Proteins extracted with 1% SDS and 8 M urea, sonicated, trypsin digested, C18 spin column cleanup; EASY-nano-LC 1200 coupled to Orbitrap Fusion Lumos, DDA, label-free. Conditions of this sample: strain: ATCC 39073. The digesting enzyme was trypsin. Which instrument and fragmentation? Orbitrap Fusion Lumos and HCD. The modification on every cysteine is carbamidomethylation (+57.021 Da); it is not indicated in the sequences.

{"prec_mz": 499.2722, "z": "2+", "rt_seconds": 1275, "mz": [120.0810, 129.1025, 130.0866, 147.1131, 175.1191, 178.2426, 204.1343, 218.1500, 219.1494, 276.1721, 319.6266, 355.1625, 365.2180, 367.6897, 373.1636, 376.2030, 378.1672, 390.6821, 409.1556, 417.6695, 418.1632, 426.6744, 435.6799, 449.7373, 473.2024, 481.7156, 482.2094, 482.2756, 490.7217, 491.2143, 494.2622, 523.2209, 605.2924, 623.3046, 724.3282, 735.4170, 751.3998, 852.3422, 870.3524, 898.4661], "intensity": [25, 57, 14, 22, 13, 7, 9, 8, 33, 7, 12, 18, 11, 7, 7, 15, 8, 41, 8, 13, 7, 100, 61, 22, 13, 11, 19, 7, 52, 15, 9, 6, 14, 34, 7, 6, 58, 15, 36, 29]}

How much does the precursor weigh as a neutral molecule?
The calculation (m/z − 1.00728) × 2 returns 996.530 Da.

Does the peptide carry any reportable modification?
The answer is no.

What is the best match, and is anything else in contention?
VFKEEFAK
Estimated confidence: 99%

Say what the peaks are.
751.3998 -> y6; 129.1025 -> y1-H2O; 623.3046 -> y5; 219.1494 -> a2; 898.4661 -> y7; 120.0810 -> imm F; 449.7373 -> y7^2+; 147.1131 -> y1; 376.2030 -> y6^2+; 130.0866 -> y1-NH3; 605.2924 -> y5-H2O; 365.2180 -> y3; 494.2622 -> y4; 218.1500 -> y2; 367.6897 -> y6-NH3^2+

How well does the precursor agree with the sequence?
Error +1.8 ppm vs. calculated m/z 499.2713.

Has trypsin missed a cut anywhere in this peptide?
1 in total, after K3.